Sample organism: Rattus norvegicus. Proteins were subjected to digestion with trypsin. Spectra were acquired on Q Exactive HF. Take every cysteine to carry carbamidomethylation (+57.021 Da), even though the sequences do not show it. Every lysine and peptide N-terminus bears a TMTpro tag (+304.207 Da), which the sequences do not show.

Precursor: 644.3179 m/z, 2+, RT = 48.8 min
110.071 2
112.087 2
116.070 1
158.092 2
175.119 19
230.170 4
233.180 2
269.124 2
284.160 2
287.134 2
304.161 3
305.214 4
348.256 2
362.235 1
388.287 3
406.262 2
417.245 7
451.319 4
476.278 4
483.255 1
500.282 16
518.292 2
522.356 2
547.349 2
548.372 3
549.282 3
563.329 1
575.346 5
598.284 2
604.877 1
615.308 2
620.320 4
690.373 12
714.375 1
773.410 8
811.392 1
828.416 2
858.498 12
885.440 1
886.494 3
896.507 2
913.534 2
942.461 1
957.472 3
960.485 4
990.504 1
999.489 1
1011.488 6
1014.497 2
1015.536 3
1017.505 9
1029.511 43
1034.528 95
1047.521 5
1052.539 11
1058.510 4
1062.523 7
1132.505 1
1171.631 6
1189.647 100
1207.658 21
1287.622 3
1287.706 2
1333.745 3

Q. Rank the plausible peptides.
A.
1) GNVDT[Phospho]LER (secure)

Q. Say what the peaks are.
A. R-NH3 immonium at 112.087, y1-NH3 at 158.092, y1 at 175.119, y2-NH3 at 287.134, y2 at 304.161, intact tag at 305.214, b1 at 362.235, y3 at 417.245, b2 at 476.278, y4-H3PO4 at 500.282, a3 at 547.349, b3 at 575.346, y5-H3PO4 at 615.308, b4 at 690.373, y6-H3PO4 at 714.375, b5-H3PO4 at 773.410, y7-H3PO4 at 828.416, b6-H3PO4 at 886.494, b7-H3PO4 at 1015.536, parent at 1287.622

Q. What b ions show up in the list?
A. b1, b2, b3 and b4.

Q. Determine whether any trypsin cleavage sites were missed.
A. Zero missed sites.